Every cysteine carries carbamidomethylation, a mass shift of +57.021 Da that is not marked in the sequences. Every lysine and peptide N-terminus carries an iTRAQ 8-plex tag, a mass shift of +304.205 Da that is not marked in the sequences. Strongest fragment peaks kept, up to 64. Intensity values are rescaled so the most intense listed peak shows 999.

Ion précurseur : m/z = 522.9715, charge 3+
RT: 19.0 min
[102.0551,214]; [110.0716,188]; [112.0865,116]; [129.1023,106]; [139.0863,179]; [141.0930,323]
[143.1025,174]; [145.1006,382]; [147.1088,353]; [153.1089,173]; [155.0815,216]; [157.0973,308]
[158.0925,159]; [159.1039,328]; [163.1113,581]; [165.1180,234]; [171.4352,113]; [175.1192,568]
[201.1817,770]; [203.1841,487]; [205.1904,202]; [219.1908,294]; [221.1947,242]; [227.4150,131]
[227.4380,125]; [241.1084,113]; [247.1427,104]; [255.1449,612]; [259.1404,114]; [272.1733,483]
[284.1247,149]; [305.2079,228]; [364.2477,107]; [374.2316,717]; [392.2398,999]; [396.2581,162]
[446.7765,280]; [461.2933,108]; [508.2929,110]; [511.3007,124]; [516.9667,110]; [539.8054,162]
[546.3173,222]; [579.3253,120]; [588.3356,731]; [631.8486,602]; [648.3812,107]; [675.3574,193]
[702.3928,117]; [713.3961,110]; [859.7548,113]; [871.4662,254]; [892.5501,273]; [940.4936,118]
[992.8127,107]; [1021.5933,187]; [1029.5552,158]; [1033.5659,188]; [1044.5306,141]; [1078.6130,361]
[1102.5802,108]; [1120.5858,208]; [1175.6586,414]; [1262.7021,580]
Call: SPGETSKPR [confident, 99%]
Mods: only the fixed ones | Molecular formula: C53[13C]14H115N19[15N]2O21 | Calculated monoisotopic mass: 1565.8987 Da | Precursor mass error: -3.8 ppm | Backbone bonds with an ion: 7 of 8 | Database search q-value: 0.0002 | Order not fixed by the main ion series: S6-K7
Interpreted peaks: 175.12 is y1; 272.17 is y2; 396.26 is y4++; 892.55 is y5; 446.78 is y5++; 1021.59 is y6; 511.30 is y6++; 1078.61 is y7; 539.81 is y7++; 1175.66 is y8; 588.34 is y8++; 392.24 is b1; 546.32 is b3; 675.36 is b4; 648.38 is b7++; 158.09 is y1-NH3; 255.14 is y2-NH3; 579.33 is y8-H2O++; 364.25 is a1; 516.97 is p-H2O+++; 284.12 is internal PGE; 102.06 is E immonium; 112.09 is R-NH3 immonium

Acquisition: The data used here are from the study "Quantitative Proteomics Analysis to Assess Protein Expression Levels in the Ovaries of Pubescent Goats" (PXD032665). Species sampled: Capra hircus. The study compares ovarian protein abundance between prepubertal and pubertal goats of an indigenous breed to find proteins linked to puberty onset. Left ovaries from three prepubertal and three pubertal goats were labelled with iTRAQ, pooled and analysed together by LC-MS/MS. Recorded for this sample: strain: Anhui white goat; material: ovary; itraq mix: prepubertal and pubertal ovaries. Proteolysis: trypsin. Mass spectrometer: Q Exactive HF.